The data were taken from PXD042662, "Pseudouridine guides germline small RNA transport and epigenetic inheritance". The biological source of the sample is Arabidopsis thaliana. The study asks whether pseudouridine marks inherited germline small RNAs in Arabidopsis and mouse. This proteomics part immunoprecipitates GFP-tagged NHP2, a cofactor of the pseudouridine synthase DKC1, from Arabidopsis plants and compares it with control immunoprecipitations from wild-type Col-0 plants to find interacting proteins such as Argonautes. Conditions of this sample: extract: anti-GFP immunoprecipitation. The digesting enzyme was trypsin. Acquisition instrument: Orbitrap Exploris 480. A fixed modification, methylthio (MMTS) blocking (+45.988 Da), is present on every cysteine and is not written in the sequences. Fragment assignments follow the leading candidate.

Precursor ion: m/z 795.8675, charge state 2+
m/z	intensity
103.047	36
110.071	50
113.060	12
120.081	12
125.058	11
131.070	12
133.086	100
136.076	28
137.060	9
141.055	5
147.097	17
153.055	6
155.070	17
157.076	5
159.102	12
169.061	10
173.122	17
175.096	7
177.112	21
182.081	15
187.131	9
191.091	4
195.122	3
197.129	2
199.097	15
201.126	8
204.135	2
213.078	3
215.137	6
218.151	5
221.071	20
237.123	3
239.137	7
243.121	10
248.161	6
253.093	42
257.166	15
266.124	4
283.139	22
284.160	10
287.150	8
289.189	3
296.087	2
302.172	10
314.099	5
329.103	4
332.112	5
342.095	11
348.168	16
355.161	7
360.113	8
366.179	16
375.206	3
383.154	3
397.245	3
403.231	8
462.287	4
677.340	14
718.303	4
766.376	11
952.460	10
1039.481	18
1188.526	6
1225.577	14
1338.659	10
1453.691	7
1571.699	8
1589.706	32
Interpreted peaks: [(218.15, "y2 +AK"), (289.19, "y3 +A"), (403.23, "y4 +N"), (766.38, "y7 +SFE"), (952.46, "y8 +W"), (1039.48, "y9 +S"), (1225.58, "y10 +W"), (1338.66, "y11 +I"), (1453.69, "y12 +D"), (253.09, "b2 +HD"), (366.18, "b3 +I"), (1188.53, "b9"), (201.13, "y2-NH3"), (348.17, "b3-H2O"), (110.07, "imm(H)"), (120.08, "imm(F)")]
Proposed peptide: HDIWSWSFENAAK
ID confidence: 99%
Molecular formula: C74H99N19O21; Calculated mass: 1589.7263 Da; Intensity explained: 28%; Cleavages seen: 9 of 12; Residues whose order the peaks leave open: S7-E9, A12-K13